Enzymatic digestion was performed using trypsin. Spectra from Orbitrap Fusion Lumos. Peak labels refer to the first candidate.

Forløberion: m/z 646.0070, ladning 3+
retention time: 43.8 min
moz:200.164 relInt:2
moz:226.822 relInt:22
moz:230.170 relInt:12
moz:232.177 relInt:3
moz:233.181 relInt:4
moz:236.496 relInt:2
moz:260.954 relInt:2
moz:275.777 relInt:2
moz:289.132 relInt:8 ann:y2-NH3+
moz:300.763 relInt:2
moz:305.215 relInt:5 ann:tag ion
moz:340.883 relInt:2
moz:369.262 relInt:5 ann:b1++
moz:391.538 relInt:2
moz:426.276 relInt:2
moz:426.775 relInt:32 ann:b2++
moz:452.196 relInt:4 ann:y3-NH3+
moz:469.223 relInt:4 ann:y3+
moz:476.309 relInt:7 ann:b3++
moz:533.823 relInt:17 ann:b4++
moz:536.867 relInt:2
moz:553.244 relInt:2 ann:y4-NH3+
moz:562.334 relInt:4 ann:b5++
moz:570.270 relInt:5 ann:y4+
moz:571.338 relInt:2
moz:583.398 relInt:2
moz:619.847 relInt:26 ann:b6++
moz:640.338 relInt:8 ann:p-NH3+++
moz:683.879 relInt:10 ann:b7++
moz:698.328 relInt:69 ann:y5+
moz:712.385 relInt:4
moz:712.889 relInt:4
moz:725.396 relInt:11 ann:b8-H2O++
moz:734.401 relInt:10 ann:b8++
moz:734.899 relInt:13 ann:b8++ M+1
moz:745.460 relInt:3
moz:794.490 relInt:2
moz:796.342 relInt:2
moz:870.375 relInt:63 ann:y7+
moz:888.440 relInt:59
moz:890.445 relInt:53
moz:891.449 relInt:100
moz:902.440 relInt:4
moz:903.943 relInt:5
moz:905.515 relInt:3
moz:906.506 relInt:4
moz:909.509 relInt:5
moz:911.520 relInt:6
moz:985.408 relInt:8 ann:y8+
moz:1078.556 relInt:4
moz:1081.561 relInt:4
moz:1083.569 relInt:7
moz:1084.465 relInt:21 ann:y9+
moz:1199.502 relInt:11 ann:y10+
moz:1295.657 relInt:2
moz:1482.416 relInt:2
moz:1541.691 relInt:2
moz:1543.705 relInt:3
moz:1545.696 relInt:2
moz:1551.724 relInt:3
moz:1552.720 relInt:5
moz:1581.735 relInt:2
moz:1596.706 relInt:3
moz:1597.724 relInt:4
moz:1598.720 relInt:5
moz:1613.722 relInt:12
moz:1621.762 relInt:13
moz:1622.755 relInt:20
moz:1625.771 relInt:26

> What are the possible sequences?
[+304.2071]-K[+304.2071]DVDGDQTYMR (confident, 99%)

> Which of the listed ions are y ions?
y3, y4, y5, y7, y8, y9 and y10.

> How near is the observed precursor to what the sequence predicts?
Theory gives m/z 646.0078; the error is then -1.3 ppm.

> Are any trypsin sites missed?
1: after K1.